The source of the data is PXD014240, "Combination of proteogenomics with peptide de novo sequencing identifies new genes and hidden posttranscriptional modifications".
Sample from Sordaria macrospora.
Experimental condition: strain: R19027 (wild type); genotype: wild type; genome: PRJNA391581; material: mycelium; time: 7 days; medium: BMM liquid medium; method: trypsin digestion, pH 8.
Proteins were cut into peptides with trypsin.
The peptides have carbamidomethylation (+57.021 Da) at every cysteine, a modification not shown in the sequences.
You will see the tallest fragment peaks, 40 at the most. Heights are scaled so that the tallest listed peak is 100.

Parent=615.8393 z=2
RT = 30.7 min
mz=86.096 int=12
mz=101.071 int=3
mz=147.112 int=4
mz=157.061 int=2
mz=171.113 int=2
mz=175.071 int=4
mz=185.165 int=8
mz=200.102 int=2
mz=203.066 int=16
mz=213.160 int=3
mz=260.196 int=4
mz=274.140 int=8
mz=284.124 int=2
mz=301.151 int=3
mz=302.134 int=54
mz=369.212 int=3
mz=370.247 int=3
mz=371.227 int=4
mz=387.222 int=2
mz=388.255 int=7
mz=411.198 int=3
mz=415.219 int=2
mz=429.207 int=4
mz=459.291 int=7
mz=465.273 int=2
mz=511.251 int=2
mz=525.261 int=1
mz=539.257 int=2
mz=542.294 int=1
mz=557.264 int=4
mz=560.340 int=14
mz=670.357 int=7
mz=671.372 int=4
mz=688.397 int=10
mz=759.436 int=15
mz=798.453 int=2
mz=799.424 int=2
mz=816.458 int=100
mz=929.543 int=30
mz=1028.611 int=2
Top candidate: SDVIGAQTAQLK, probability 99%
Formula: C52H91N15O19
Error: +2.0 ppm
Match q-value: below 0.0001
Organism: Sordaria macrospora
Measured neutral mass: 1229.664 Da
Peptide ends: one end was not made by the enzyme
Residues the ladder does not order: S1-D2
Identified fragments:
* 86.096 = immonium L/I
* 101.071 = immonium Q
* 147.112 = y1
* 171.113 = IG internal
* 175.071 = a2
* 185.165 = VI-CO internal
* 200.102 = AQ internal
* 203.066 = b2
* 213.160 = VI internal
* 260.196 = y2
* 274.140 = a3
* 284.124 = b3-H2O
* 301.151 = AQT internal
* 302.134 = b3
* 370.247 = y3-H2O
* 371.227 = y3-NH3
* 387.222 = a4
* 388.255 = y3
* 415.219 = b4
* 429.207 = QTAQ internal
* 459.291 = y4
* 465.273 = y9^2+
* 525.261 = b6-H2O
* 560.340 = y5
* 671.372 = y6-NH3
* 688.397 = y6
* 759.436 = y7
* 798.453 = y8-H2O
* 799.424 = y8-NH3
* 816.458 = y8
* 929.543 = y9
* 1028.611 = y10